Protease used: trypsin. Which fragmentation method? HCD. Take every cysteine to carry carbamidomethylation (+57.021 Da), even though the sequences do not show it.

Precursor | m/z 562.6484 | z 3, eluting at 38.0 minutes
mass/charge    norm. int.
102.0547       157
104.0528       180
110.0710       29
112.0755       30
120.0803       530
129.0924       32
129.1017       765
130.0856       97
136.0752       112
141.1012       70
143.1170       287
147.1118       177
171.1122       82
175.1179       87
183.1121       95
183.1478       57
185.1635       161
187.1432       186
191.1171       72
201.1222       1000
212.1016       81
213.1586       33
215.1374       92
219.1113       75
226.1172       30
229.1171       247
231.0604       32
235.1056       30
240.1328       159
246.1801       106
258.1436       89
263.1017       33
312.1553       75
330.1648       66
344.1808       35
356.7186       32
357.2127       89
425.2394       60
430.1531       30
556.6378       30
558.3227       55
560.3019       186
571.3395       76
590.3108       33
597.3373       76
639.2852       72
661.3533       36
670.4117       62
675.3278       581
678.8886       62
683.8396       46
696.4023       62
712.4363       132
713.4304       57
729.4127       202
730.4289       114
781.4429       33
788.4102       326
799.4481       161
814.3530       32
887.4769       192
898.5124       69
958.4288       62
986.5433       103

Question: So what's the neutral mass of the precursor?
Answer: 1684.923 Da, found by subtracting 1.00728 from the m/z and multiplying the difference by 3.

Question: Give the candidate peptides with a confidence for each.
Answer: DLTIEKVVIN(deam)GQEVK
Confidence in the match: confident

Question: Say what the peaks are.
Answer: 147.11 -> y1, 246.18 -> y2, 560.30 -> y5, 675.33 -> y6, 788.41 -> y7, 887.48 -> y8, 986.54 -> y9, 678.89 -> y12^2+, 729.41 -> y13^2+, 229.12 -> b2, 330.16 -> b3, 799.45 -> b7, 898.51 -> b8, 129.10 -> y1-18, 130.09 -> y1-17, 357.21 -> y3-18, 312.16 -> b3-18, 425.24 -> b4-18, 781.44 -> b7-18, 201.12 -> a2, 556.64 -> prec-18^3+, 185.16 -> internal VI-28, 187.14 -> internal LT-28, 213.16 -> internal VI, 215.14 -> internal LT, 240.13 -> internal EK-18, 258.14 -> internal EK, 344.18 -> internal TIE, 430.15 -> internal N(deam)GQE, 102.05 -> imm E

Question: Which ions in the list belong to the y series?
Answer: y1, y2, y5, y6, y7, y8, y9, y12 and y13.

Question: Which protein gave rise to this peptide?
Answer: Leukotriene A-4 hydrolase (LTA4H, P09960), residues 59 to 73.

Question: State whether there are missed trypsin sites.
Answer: 1, C-terminal to K6.